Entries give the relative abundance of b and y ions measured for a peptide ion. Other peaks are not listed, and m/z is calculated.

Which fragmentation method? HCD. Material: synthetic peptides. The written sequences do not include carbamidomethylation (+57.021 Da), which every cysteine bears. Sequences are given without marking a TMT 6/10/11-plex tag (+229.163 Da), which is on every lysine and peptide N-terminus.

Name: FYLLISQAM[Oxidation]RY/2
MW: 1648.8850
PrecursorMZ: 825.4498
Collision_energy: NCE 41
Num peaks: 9
338.182 100 y_2
377.239 470 b_1
540.302 549 b_2
653.386 799 b_3
766.470 999 b_4
879.554 370 b_5
966.586 190 b_6
1094.645 70 b_7
1165.682 90 b_8

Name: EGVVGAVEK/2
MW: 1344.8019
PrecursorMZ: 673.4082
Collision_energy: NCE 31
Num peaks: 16
359.213 440 b_1
376.276 539 y_1
416.234 210 b_2
505.318 310 y_2
515.303 939 b_3
604.387 310 y_3
614.371 759 b_4
671.393 230 b_5
675.424 240 y_4
732.445 999 y_5
742.430 350 b_6
831.514 759 y_6
841.498 260 b_7
930.582 90 y_7
970.541 340 b_8
987.604 509 y_8

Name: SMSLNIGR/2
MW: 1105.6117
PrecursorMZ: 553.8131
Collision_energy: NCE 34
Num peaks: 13
175.119 559 y_1
232.140 90 y_2
317.202 180 b_1
345.224 80 y_3
448.243 120 b_2
459.267 50 y_4
535.275 260 b_3
648.359 300 b_4
659.383 150 y_6
762.402 999 b_5
790.424 200 y_7
875.486 250 b_6
932.507 310 b_7

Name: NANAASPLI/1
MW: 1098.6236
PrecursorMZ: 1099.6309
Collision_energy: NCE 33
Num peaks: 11
245.186 20 y_2
342.239 80 y_3
344.213 200 b_1
415.250 200 b_2
429.271 30 y_4
529.293 420 b_3
600.330 609 b_4
671.367 919 b_5
758.399 999 b_6
855.452 20 b_7
968.536 140 b_8

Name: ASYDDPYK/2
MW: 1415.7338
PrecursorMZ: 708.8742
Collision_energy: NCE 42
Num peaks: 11
301.207 250 b_1
376.276 470 y_1
388.239 200 b_2
539.339 120 y_2
551.303 70 b_3
636.392 999 y_3
666.330 340 b_4
751.419 70 y_4
781.357 699 b_5
866.446 40 y_5
1116.541 30 y_7

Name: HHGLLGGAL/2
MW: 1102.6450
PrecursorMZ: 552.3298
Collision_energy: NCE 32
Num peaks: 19
132.102 60 y_1
203.139 80 y_2
260.160 30 y_3
317.182 40 y_4
337.700 799 b_4^2+
367.229 150 b_1
394.242 330 b_5^2+
422.753 290 b_6^2+
430.266 50 y_5
451.264 999 b_7^2+
486.782 500 b_8^2+
504.288 130 b_2
561.310 120 b_3
674.394 190 b_4
737.430 30 y_8
787.478 80 b_5
844.499 30 b_6
901.521 40 b_7
972.558 20 b_8

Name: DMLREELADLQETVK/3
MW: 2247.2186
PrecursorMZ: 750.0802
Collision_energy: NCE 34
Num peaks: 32
345.197 123 b_1
373.215 41 b_4^2+
376.276 465 y_1
437.736 41 b_5^2+
475.344 192 y_2
476.238 68 b_2
502.258 164 b_6^2+
558.800 55 b_7^2+
576.392 301 y_3
589.322 68 b_3
594.318 82 b_8^2+
651.832 999 b_9^2+
705.434 274 y_4
708.374 110 b_10^2+
745.423 27 b_4
772.403 178 b_11^2+
833.493 123 y_5
836.924 137 b_12^2+
874.465 41 b_5
887.448 68 b_13^2+
936.982 27 b_14^2+
946.577 205 y_6
952.522 55 y_14^2+
1003.508 41 b_6
1061.604 55 y_7
1116.592 27 b_7
1132.641 27 y_8
1187.629 27 b_8
1245.725 27 y_9
1302.656 192 b_9
1415.740 27 b_10
1543.799 27 b_11

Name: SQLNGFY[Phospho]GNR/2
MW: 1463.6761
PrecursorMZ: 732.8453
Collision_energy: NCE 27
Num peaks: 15
175.119 999 y_1
317.202 500 b_1
346.183 130 y_3
445.261 589 b_2
558.345 649 b_3
589.213 190 y_4
672.388 779 b_4
729.409 300 b_5
736.281 130 y_5
793.303 689 y_6
876.478 300 b_6
907.346 689 y_7
1020.430 420 y_8
1119.507 200 b_7
1290.572 400 b_9

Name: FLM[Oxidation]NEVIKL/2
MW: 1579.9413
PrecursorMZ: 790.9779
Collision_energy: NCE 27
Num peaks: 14
377.239 549 b_1
489.360 460 y_2
490.323 360 b_2
602.444 260 y_3
637.358 110 b_3
701.512 250 y_4
725.431 999 b_8^2+
830.555 90 y_5
880.444 150 b_5
944.598 150 y_6
979.512 140 b_6
1091.633 90 y_7
1092.596 220 b_7
1204.717 140 y_8